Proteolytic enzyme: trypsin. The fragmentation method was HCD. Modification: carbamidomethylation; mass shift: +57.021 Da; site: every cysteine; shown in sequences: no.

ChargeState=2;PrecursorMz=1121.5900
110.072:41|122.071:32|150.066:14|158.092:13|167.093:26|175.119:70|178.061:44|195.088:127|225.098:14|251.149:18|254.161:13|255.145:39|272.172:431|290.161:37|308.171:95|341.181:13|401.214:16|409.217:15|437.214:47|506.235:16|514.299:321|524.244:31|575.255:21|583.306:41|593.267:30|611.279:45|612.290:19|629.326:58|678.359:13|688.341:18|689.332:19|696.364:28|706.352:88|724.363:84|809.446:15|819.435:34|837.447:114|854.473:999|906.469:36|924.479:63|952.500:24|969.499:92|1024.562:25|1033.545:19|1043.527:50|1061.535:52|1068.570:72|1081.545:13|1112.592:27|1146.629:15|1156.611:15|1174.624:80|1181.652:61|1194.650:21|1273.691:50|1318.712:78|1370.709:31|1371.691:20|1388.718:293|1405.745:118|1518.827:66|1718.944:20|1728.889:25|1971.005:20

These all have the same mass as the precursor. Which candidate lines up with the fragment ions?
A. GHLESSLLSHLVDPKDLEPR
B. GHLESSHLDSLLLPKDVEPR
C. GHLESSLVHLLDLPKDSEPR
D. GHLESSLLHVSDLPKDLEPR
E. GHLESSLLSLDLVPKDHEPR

A, sequence GHLESSLLSHLVDPKDLEPR.

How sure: very high
Marked peaks: 110.072: H immonium; 158.092: y1-NH3; 167.093: a2; 175.119: y1; 195.088: b2; 225.098: internal SH; 251.149: internal HL; 254.161: y2-H2O; 255.145: y2-NH3; 272.172: y2; 290.161: b3-H2O; 308.171: b3; 341.181: internal DPK; 401.214: y3; 409.217: a4; 437.214: b4; 506.235: b5-H2O; 514.299: y4; 524.244: b5; 583.306: internal PKDLE; 593.267: b6-H2O; 611.279: b6; 629.326: y5; 696.364: a7; 706.352: b7-H2O; 724.363: b7; 809.446: a8; 819.435: b8-H2O; 837.447: b8; 854.473: y7; 906.469: b9-H2O; 924.479: b9; 969.499: y8; 1024.562: y18++; 1033.545: a10; 1043.527: b10-H2O; 1061.535: b10; 1068.570: y9; 1112.592: precursor-H2O++; 1146.629: a11; 1156.611: b11-H2O; 1174.624: b11; 1181.652: y10; 1273.691: b12; 1318.712: y11; 1370.709: b13-H2O; 1388.718: b13; 1405.745: y12; 1518.827: y13; 1718.944: y15; 1728.889: b16; 1971.005: b18